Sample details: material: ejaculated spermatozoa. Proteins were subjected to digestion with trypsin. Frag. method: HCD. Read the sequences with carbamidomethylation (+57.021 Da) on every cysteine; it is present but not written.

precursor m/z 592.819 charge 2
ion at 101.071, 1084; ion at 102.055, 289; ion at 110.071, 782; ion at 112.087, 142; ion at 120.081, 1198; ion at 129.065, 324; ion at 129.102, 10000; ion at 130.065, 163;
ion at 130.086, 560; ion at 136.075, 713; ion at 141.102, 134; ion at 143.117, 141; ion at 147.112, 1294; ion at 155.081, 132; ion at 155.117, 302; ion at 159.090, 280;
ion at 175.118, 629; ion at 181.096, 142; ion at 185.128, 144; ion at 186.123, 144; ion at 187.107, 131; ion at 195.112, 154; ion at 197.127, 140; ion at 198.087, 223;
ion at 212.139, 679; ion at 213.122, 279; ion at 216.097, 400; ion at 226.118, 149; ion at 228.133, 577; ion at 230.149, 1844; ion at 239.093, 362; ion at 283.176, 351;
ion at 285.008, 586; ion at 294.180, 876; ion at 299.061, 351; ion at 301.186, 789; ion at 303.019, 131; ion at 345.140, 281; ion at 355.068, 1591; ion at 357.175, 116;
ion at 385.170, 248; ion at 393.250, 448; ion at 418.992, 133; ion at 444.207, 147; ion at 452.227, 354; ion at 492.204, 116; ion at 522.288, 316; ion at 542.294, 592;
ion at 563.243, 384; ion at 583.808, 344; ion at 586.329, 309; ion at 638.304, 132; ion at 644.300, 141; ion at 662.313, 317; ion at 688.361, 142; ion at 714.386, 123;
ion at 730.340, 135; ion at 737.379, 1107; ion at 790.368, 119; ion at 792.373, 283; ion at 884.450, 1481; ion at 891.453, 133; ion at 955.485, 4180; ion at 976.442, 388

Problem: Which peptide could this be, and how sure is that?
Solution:
1) TKAFSQEVFK	very high, 99%

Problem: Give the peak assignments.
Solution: 101.071 (imm. Q), 102.055 (imm. E), 120.081 (imm. F), 129.102 (y1-H2O), 130.086 (y1-NH3), 147.112 (y1), 198.087 (int. SQ-H2O), 212.139 (b2-H2O), 213.122 (b2-NH3), 216.097 (int. SQ), 230.149 (b2), 283.176 (b3-H2O), 294.180 (y2), 301.186 (b3), 345.140 (int. SQE), 357.175 (int. QEV), 393.250 (y3), 444.207 (int. SQEV), 492.204 (int. FSQE), 522.288 (y4), 542.294 (y9^2), 583.808 (precursor-H2O^2), 737.379 (y6), 884.450 (y7), 891.453 (b8), 955.485 (y8)

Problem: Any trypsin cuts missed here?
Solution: 1 in total, after K2.